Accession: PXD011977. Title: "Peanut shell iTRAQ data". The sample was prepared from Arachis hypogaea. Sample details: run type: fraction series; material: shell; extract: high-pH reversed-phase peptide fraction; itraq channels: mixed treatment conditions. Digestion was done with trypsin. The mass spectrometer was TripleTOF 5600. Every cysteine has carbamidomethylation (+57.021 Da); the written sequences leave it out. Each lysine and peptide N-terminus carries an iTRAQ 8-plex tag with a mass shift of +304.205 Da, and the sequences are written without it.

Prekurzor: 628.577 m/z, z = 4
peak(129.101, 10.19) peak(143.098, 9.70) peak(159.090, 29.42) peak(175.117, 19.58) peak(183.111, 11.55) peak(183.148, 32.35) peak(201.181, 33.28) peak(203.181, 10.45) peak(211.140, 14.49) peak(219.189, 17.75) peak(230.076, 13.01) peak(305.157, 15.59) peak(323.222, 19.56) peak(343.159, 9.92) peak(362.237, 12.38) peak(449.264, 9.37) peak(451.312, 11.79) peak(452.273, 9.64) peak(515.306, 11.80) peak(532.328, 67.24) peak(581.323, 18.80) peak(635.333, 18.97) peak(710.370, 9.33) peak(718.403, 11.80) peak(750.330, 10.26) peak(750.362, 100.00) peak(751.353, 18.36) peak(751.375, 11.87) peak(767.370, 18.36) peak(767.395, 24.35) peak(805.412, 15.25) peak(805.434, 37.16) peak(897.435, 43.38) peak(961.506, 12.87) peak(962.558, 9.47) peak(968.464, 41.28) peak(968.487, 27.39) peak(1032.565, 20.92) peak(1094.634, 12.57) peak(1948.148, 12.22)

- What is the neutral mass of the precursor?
  The neutral mass is 2510.279 Da, from (m/z − 1.00728) × 4.

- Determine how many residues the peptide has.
  The peptide has 23 residues.

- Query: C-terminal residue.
  Arginine, R.

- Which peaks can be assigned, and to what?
  175.117: y1 +R
532.328: y4 +PIF
718.403: y5 +W
805.434: y6 +S
1032.565: y9 +AGV
362.237: b1 +G
449.264: b2 +S
635.333: b4 +AD
750.362: b5 +D
897.435: b6 +F
968.464: b7 +A
305.157: y2-NH3
515.306: y4-NH3
159.090: imm W

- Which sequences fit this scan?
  {"GSADDFAIGGAGGVAGVSWPIFR": "99%"}

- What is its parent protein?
  Eukaryotic translation initiation factor 3 subunit B (Ahy_B10g104643, A0A444X619), residues 303 to 325 (shared; other genes: 1).

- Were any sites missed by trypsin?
  Count: 0.

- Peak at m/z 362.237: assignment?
  m/z 362.237 is labelled b1, which refers to the first residue (G), charge 1+.

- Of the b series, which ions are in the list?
  b1, b2, b4, b5, b6 and b7.